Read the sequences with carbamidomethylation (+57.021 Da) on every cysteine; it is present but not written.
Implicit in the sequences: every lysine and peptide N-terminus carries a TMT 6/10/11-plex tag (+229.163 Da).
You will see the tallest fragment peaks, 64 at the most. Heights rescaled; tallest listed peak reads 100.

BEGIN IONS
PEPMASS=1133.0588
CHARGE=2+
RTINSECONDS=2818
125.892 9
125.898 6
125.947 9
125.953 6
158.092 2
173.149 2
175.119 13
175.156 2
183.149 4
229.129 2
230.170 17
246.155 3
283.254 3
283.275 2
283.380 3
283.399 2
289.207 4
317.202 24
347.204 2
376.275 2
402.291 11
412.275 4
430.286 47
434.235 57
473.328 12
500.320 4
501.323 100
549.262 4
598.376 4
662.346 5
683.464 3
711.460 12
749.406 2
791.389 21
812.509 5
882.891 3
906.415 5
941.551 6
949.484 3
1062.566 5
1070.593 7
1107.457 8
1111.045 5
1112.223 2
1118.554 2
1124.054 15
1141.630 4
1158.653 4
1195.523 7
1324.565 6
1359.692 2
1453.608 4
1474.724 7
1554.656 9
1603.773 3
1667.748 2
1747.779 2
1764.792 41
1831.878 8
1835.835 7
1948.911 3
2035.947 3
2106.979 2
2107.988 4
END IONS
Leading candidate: SLAPITEEAW[Dioxidation]DEIDSTAR
Confidence in the match: 90%
Competing matches: none in contention
Theoretical neutral mass: 2264.1011 Da; Precursor error: +0.8 ppm; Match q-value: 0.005; Protein: Bacteriocin (DQK91_03030, A0A6P1ZMJ8); Residues: 7-24; Residues whose order the peaks leave open: none
Ion assignments: 158.092 y1-17; 175.119 y1; 229.129 y2-17; 230.170 cleaved tag; 246.155 y2; 289.207 a1; 317.202 b1; 347.204 y3; 402.291 a2; 412.275 b2-18; 430.286 b2; 434.235 y4; 473.328 a3; 501.323 b3; 549.262 y5; 598.376 b4; 662.346 y6; 683.464 a5; 711.460 b5; 791.389 y7; 812.509 b6; 882.891 y15^2; 906.415 y8; 941.551 b7; 1070.593 b8; 1107.457 y9-17; 1124.054 prec-18^2; 1141.630 b9; 1195.523 y10; 1324.565 y11; 1359.692 b10; 1453.608 y12; 1474.724 b11; 1554.656 y13; 1603.773 b12; 1667.748 y14; 1747.779 y15-17; 1764.792 y15; 1831.878 b14; 1835.835 y16; 1948.911 y17

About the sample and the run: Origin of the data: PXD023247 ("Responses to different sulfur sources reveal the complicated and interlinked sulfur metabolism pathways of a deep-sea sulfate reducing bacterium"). The sample derives from Oceanidesulfovibrio marinus. The proteins were cleaved with trypsin. Instrument: Q Exactive Plus; fragmentation: HCD.